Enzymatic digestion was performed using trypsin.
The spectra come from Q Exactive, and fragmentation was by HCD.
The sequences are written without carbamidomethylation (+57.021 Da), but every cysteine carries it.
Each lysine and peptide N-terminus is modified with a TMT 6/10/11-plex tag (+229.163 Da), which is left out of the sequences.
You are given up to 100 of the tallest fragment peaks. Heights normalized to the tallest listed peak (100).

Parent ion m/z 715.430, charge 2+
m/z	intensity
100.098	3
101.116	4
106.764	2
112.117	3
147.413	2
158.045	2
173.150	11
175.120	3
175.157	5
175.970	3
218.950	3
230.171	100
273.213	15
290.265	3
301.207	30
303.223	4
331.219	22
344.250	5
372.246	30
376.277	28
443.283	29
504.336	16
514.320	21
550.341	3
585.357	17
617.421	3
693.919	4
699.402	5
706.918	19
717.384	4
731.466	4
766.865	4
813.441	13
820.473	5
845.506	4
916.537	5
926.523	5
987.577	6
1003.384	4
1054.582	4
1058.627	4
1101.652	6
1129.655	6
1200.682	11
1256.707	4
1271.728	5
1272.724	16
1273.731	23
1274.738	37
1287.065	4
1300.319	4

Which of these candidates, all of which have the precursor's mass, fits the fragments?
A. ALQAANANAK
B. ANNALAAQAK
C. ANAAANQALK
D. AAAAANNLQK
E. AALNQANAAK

(D)
Ion types: b and y; matched: 4 for A, 4 for B, 4 for C, 18 for D and 6 for E.

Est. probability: 0.99
Fragment matches: {"intact tag": 230.17, "a1": 273.21, "b1": 301.21, "a2": 344.25, "b2": 372.25, "y1": 376.28, "b3": 443.28, "y2": 504.34, "b4": 514.32, "b5": 585.36, "y3": 617.42, "b6": 699.40, "p-NH3 2+": 706.92, "y4": 731.47, "b7": 813.44, "y5": 845.51, "y6": 916.54, "b8": 926.52, "y7": 987.58, "b9": 1054.58, "y8": 1058.63, "y9": 1129.66}